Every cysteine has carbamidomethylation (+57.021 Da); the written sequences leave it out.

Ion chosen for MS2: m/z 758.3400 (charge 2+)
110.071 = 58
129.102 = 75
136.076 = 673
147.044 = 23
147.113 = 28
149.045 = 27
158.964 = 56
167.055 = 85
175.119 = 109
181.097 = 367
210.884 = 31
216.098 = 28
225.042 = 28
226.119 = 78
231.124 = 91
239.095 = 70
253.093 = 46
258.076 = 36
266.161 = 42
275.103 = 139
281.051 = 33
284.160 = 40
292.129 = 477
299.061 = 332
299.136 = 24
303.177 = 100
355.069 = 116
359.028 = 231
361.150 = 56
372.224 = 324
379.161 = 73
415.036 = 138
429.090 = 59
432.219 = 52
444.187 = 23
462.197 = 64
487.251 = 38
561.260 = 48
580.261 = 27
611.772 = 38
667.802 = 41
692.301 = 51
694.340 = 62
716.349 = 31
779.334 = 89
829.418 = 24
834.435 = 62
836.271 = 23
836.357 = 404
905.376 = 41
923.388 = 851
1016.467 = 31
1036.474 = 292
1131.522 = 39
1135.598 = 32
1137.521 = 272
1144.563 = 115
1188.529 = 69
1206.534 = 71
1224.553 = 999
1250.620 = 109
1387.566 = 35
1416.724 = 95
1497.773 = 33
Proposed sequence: YQSTLSGSMEEQR (0.99)
Molecular formula: C61H98N18O25S | Precursor error: -1.1 ppm | Matched intensity: 60% | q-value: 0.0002 | Observed mass: 1514.665 Da
Peak identities: 136.076 immonium Y; 175.119 y(1); 216.098 int QS; 275.103 b(2)-NH3; 292.129 b(2); 303.177 y(2); 361.150 b(3)-H2O; 379.161 b(3); 432.219 y(3); 462.197 y(8)^2+; 561.260 y(4); 667.802 y(12)-H2O^2+; 692.301 y(5); 779.334 y(6); 836.357 y(7); 905.376 y(8)-H2O; 923.388 y(8); 1036.474 y(9); 1137.521 y(10); 1206.534 y(11)-H2O; 1224.553 y(11)

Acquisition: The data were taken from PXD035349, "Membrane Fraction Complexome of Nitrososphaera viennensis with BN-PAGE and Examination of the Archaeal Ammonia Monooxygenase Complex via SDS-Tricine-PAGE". The material is from Nitrososphaera viennensis EN76. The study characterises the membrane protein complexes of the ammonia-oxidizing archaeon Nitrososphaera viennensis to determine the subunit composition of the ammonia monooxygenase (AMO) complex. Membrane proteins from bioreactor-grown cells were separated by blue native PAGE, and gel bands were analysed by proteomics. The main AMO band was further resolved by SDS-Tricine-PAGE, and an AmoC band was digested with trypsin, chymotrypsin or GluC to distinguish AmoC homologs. The sample: strain: EN76; material: membrane fraction; medium: freshwater medium with ammonium chloride and pyruvate; setting: continuous bioreactor culture; extract: n-dodecyl-beta-D-maltoside solubilised membrane proteins, gel bands. Protein digestion was performed with trypsin. Tandem mass spectra were obtained on Q Exactive HF. These are deconvoluted peaks, so an ion of higher charge, the precursor included, can appear at its 1+ m/z.